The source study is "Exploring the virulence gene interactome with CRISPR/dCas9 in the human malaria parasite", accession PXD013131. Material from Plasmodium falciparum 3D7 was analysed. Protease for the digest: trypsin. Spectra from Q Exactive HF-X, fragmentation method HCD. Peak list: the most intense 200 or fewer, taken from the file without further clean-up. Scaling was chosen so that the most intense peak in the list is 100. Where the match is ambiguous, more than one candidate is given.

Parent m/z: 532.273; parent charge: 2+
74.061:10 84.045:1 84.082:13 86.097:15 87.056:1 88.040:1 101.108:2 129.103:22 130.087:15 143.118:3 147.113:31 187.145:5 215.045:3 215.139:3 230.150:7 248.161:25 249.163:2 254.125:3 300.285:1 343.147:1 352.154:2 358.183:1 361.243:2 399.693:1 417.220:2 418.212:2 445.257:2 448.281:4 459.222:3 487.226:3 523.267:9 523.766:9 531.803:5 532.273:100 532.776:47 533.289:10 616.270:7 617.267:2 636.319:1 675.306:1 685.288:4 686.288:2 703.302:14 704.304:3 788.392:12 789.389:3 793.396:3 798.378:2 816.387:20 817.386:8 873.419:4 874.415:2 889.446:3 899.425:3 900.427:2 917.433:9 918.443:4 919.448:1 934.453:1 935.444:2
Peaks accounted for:
y(1) +K	147.113
y(2) +T	248.161
y(3) +L	361.243
y(4) +S	448.281
y(7) +SEE	793.396
b(3) +NRS	358.183
b(4) +E	487.226
b(5) +E	616.270
b(6) +S	703.302
b(6)(2+)	352.154
b(7) +L	816.387
b(8) +T	917.433
b(8)(2+)	459.222
y(1)-H2O	129.103
y(1)-NH3	130.087
y(2)-H2O	230.150
b(2)-NH3	254.125
b(6)-H2O	685.288
b(6)-H2O(2+)	343.147
b(7)-H2O	798.378
b(7)-H2O(2+)	399.693
b(8)-H2O	899.425
a(1)	87.056
a(6)	675.306
a(7)	788.392
p-H2O(2+)	523.267
p(2+)	532.273
int. LT-CO	187.145
int. LT	215.139
imm(T)	74.061
imm(E-H2O)	84.045
imm(K-NH3)	84.082
imm(L/I)	86.097
imm(K)	101.108
y(2)+i	249.163
p-H2O(2+)+i	523.766
p(2+)+i	532.776
b(6)-H2O+i	686.288
b(6)+i	704.304
a(7)+i	789.389
b(7)+i	817.386
b(8)-H2O+i	900.427
b(8)+i	918.443
b(8)+2i	919.448
Proposed peptide: NRSEESLTK [99%]
Modified residues: none | Formula: C42H74N14O18 | Explained intensity: 91% | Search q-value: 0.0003 | Protein: 60S ribosomal protein L13 (PF3D7_0814000, Q8IAX6) | Protein positions: 102-110 | Order not fixed by the main ion series: N1-R2